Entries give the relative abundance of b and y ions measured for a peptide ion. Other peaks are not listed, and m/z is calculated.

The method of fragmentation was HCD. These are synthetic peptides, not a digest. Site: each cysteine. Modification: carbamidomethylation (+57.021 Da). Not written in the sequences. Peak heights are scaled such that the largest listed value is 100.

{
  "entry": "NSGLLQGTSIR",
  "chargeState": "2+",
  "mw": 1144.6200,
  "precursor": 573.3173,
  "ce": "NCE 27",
  "mz_array": [175.12,202.08,259.10,288.20,331.19,372.19,375.24,387.73,444.27,472.78,476.28,485.27,516.30,533.30,613.33,661.36,670.35,771.40,774.45,887.53,944.55,971.52,1031.58],
  "intensity_array": [6,45,49,3,2,39,10,7,1,2,8,13,5,75,5,92,1,1,100,15,39,1,3],
  "label": ["y1","b2","b3","y2","y6 2+","b4","y3","y7 2+","y8 2+","y9 2+","y4","b5","y10 2+","y5","b6","y6","b7","b8","y7","y8","y9","b10","y10"]
}

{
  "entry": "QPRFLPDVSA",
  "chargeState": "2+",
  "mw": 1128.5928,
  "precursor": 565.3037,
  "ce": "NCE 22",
  "mz_array": [177.09,276.16,370.22,427.73,477.26,488.24,520.78,642.37,854.45,953.52],
  "intensity_array": [100,8,3,17,62,39,61,36,38,93],
  "label": ["y2","y3","b6 2+","b7 2+","b8 2+","y5","b9 2+","b5","b7","b8"]
}

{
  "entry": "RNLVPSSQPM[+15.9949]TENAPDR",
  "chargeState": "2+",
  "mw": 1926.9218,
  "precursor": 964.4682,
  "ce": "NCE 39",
  "mz_array": [175.12,271.15,384.24,387.20,458.24,483.30,572.28,701.32,754.42,802.37,882.48],
  "intensity_array": [100,11,14,22,12,42,27,24,8,15,42],
  "label": ["y1","b2","b3","y3","y4","b4","y5","y6","b7","y7","b8"]
}

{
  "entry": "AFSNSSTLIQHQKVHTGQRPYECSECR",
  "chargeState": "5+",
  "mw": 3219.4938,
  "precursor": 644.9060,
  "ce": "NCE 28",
  "mz_array": [175.12,219.11,335.15,636.29,657.83,724.67,767.35,771.82,805.05,808.38,840.35,842.74,876.42,905.43,934.45,1086.49],
  "intensity_array": [25,91,21,69,33,62,92,56,81,28,66,53,100,77,78,44],
  "label": ["y1","b2","y2","y15 3+","b12 2+","y17 3+","y18 3+","y12 2+","y19 3+","b8","y13 2+","y20 3+","y21 3+","y22 3+","y23 3+","y17 2+"]
}

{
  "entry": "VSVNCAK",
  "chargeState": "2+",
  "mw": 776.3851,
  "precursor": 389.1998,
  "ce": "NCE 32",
  "mz_array": [147.11,187.11,218.15,378.18,492.22,591.29,678.32],
  "intensity_array": [100,22,8,21,28,28,70],
  "label": ["y1","b2","y2","y3","y4","y5","y6"]
}

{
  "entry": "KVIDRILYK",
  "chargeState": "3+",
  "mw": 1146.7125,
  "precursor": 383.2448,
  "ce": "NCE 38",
  "mz_array": [147.11,228.17,306.70,310.18,346.73,363.24,404.24,423.26,456.28,460.78,501.31,510.32,536.34,612.38,692.45,725.47,807.47,838.55,920.56],
  "intensity_array": [100,5,15,55,5,4,4,14,16,14,3,4,4,26,28,4,52,2,36],
  "label": ["y1","b2","b5 2+","y2","y5 2+","b6 2+","y6 2+","y3","b4","y7 2+","b8 2+","y8 2+","y4","b5","y5","b6","y6","b7","y7"]
}

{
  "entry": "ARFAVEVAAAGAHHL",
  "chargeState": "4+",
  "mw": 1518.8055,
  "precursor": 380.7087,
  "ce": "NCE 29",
  "mz_array": [132.10,136.08,223.63,226.12,228.15,267.64,269.16,273.16,303.16,338.68,374.20,375.21,406.22,446.25,477.26,534.28,545.32,605.32,674.36,676.35,747.39,773.43],
  "intensity_array": [18,7,2,1,13,10,40,3,27,19,18,20,15,100,6,47,46,49,36,27,19,2],
  "label": ["y1","y3 3+","b4 2+","y7 3+","b2","y5 2+","y2","b5 2+","y6 2+","y7 2+","y8 2+","b3","y3","b4","y4","y5","b5","y6","b6","y7","y8","b7"]
}

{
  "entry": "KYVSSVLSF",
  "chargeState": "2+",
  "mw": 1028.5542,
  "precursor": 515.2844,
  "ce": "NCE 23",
  "mz_array": [166.09,253.12,292.17,332.69,366.20,389.23,391.23,432.74,465.27,478.27,552.30,565.30,639.33,664.37,738.40,777.45,864.48],
  "intensity_array": [51,96,1,1,11,7,7,15,1,3,1,3,4,33,1,100,47],
  "label": ["y1","y2","b2","b6 2+","y3","b7 2+","b3","b8 2+","y4","b4","y5","b5","y6","b6","y7","b7","b8"]
}

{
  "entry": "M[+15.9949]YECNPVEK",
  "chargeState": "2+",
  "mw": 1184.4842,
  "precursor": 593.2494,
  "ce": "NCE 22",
  "mz_array": [147.11,276.16,311.11,438.20,440.15,472.28,586.32,714.22,746.35,875.39,1038.46,1039.39],
  "intensity_array": [28,22,53,8,29,42,25,13,68,100,21,11],
  "label": ["y1","y2","b2","y7 2+","b3","y4","y5","b5","y6","y7","y8","b8"]
}

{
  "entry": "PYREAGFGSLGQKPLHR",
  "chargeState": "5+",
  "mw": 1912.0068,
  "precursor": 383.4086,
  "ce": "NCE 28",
  "mz_array": [175.12,261.66,273.64,279.17,309.16,312.18,316.86,325.71,337.67,389.74,411.20,417.22,418.25,425.26,439.71,474.79,483.23,518.31,522.31,546.27,546.82,617.30,650.41,674.33,821.39,835.49,878.42,965.45],
  "intensity_array": [13,5,1,3,2,11,3,13,8,1,7,3,69,7,12,16,10,5,100,2,4,2,17,19,4,2,17,1],
  "label": ["y1","y4 2+","b4 2+","y7 3+","b5 2+","y2","y8 3+","y5 2+","b6 2+","y6 2+","b7 2+","b3","y7 2+","y3","b8 2+","y8 2+","b9 2+","y9 2+","y4","b4","y10 2+","b5","y5","b6","b7","y7","b8","b9"]
}

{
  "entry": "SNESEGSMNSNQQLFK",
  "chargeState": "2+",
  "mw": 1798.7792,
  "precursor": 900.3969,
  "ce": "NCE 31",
  "mz_array": [147.11,202.08,294.18,331.12,407.27,418.16,535.32,547.20,604.22,663.38,691.25,777.43,822.29,864.46,978.50,1109.54,1196.57,1253.59,1382.64,1469.67],
  "intensity_array": [32,100,61,50,32,13,29,7,4,16,3,23,1,43,58,36,26,70,17,17],
  "label": ["y1","b2","y2","b3","y3","b4","y4","b5","b6","y5","b7","y6","b8","y7","y8","y9","y10","y11","y12","y13"]
}

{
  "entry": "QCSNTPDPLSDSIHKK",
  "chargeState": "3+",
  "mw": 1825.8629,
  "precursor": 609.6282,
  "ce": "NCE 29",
  "mz_array": [147.11,275.21,289.10,306.70,364.21,407.72,412.27,512.79,570.31,591.22,612.38,618.83,669.36,726.38,727.41,769.89,803.30,814.44,849.91,927.53,1024.58,1139.61,1236.66],
  "intensity_array": [18,10,8,5,3,12,13,100,6,9,9,63,22,12,13,28,19,73,5,13,41,7,7],
  "label": ["y1","y2","b2","y5 2+","y6 2+","y7 2+","y3","y9 2+","y10 2+","b5","y5","y11 2+","y12 2+","y13 2+","y6","y14 2+","b7","y7","y15 2+","y8","y9","y10","y11"]
}

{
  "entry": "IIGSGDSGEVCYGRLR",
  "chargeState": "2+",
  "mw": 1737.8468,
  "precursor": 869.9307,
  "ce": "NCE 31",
  "mz_array": [175.12,227.18,284.20,288.20,371.23,501.33,543.28,555.28,598.80,656.31,664.39,684.82,728.34,756.85,813.39,816.37,824.42,915.44,923.49,1196.58,1368.63,1451.66,1455.66,1512.69,1564.74],
  "intensity_array": [12,6,3,3,1,2,1,3,100,3,2,2,3,18,10,3,10,1,4,2,1,2,1,1,1],
  "label": ["y1","b2","b3","y2","b4","y4","b6","y9 2+","y10 2+","y11 2+","y5","y12 2+","y13 2+","y14 2+","y15 2+","b9","y6","b10","y7","y10","y12","b14","y13","y14","b15"]
}

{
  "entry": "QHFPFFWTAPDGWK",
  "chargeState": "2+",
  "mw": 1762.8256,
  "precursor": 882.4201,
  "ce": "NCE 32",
  "mz_array": [147.11,266.12,390.21,413.19,602.29,673.33,774.38,960.46,1107.53,1254.59,1351.65,1498.72],
  "intensity_array": [15,51,29,79,100,33,31,24,14,11,96,14],
  "label": ["y1","b2","y3","b3","y5","y6","y7","y8","y9","y10","y11","y12"]
}